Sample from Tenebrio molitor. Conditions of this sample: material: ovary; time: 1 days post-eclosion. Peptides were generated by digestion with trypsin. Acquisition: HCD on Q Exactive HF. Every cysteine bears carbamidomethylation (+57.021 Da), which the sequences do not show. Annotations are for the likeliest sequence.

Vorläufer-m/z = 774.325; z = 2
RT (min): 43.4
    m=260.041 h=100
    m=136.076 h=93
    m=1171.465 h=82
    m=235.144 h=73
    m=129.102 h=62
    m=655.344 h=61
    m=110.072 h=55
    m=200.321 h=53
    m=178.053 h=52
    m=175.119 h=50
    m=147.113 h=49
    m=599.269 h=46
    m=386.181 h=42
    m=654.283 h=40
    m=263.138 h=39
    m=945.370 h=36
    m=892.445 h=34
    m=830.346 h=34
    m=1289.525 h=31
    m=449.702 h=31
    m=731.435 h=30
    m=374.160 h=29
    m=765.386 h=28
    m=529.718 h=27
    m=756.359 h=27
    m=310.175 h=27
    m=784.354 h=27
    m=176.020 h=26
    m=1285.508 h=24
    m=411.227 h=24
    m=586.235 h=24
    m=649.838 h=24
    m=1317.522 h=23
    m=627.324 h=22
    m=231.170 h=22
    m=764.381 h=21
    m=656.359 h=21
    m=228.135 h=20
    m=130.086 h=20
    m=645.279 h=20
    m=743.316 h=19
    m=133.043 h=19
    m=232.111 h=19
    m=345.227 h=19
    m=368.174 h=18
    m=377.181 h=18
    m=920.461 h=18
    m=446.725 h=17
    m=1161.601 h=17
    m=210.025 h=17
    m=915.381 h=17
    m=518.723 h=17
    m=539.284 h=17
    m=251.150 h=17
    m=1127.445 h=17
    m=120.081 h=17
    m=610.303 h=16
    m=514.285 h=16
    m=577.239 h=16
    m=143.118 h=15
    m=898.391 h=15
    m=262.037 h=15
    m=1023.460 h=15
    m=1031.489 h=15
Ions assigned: 175.12 -> y(1), 743.32 -> y(6), 830.35 -> y(7), 945.37 -> y(8), 1171.47 -> y(10), 586.24 -> y(10)²⁺, 1285.51 -> y(11), 263.14 -> b(2), 377.18 -> b(3), 235.14 -> a(2), 133.04 -> imm C(cam), 136.08 -> imm Y
Top candidate: YVNPEDSGSYTCR
Probability correct: 0.99
PTMs: only the fixed ones; Formula: C64H94N18O25S; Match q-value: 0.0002; Precursor neutral mass: 1546.635 Da
Another precursor seems to contribute: RGCPQGQNCCVLV/2 at m/z 774.35, with 231.17 -> y(2), 374.16 -> b(3), 599.27 -> b(5), 784.35 -> b(7), 898.39 -> b(8), 1317.52 -> b(11)